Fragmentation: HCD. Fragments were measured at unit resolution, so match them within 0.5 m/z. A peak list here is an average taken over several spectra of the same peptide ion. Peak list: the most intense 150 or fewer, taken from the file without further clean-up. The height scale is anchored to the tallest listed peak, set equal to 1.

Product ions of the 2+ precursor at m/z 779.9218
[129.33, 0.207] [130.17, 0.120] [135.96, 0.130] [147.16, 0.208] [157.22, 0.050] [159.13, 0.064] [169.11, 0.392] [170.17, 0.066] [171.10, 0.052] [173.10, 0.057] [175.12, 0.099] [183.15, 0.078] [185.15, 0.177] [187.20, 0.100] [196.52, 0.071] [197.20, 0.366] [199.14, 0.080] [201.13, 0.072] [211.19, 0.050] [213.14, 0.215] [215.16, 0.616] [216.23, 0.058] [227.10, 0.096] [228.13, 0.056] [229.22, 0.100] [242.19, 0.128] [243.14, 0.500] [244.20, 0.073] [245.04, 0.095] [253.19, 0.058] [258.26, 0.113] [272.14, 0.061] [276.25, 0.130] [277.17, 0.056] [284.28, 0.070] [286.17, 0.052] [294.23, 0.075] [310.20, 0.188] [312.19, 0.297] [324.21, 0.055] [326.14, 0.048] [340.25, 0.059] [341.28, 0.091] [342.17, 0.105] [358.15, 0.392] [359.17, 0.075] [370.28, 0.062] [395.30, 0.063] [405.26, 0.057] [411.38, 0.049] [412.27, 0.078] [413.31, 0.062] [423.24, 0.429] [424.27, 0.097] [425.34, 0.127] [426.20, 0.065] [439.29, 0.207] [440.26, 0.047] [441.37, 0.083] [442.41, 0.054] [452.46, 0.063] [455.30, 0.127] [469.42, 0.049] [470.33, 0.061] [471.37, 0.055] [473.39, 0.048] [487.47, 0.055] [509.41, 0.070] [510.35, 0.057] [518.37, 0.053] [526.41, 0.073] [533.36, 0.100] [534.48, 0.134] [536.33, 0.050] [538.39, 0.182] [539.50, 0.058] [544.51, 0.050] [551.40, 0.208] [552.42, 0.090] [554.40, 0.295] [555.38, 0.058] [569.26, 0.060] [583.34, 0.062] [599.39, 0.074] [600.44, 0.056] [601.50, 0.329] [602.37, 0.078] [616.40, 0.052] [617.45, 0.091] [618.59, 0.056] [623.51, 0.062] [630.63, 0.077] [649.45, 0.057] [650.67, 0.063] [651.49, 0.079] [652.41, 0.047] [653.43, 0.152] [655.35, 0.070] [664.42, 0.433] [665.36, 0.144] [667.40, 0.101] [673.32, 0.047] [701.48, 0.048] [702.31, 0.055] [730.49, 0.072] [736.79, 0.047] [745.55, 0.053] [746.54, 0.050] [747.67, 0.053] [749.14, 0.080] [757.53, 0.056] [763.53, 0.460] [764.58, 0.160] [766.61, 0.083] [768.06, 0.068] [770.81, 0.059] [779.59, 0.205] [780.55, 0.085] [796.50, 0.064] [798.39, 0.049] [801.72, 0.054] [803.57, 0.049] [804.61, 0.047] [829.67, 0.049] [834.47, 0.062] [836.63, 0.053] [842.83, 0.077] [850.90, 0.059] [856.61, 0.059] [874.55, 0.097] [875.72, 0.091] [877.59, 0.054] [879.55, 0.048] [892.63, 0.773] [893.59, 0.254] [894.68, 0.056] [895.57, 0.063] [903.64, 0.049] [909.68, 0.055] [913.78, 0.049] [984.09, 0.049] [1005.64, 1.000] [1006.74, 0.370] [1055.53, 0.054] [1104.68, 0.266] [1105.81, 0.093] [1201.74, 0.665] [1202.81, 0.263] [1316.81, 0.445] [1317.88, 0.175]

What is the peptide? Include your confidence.
- LEDPVLEVLQFEK [0.99]

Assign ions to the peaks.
{"147.16": "y1", "215.16": "a2", "243.14": "b2", "258.26": "y2-H2O", "276.25": "y2", "340.25": "b3-H2O", "358.15": "b3", "359.17": "b3 13C", "405.26": "y3-H2O", "423.24": "y3", "424.27": "y3 13C", "455.30": "b4", "526.41": "a5", "533.36": "y4-H2O", "536.33": "b5-H2O", "551.40": "y4", "552.42": "y4 13C", "554.40": "b5", "555.38": "b5 13C", "601.50": "y10^2", "649.45": "b6-H2O", "664.42": "y5", "665.36": "y5 13C", "667.40": "b6", "745.55": "y6-H2O", "763.53": "y6", "764.58": "y6 13C", "796.50": "b7", "874.55": "y7-H2O", "877.59": "b8-H2O", "892.63": "y7", "893.59": "y7 13C", "895.57": "b8", "1005.64": "y8", "1006.74": "y8 13C", "1104.68": "y9", "1105.81": "y9 13C", "1201.74": "y10", "1202.81": "y10 13C", "1316.81": "y11", "1317.88": "y11 13C"}

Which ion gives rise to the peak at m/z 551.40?
m/z 551.40: y4, the last 4 residues (QFEK), charge 1+.

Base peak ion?
The ion observed at m/z 1005.64 is y8. It represents the last 8 residues (LEVLQFEK), charge 1+.

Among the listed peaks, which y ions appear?
y1, y2, y3, y4, y5, y6, y7, y8, y9, y10 and y11.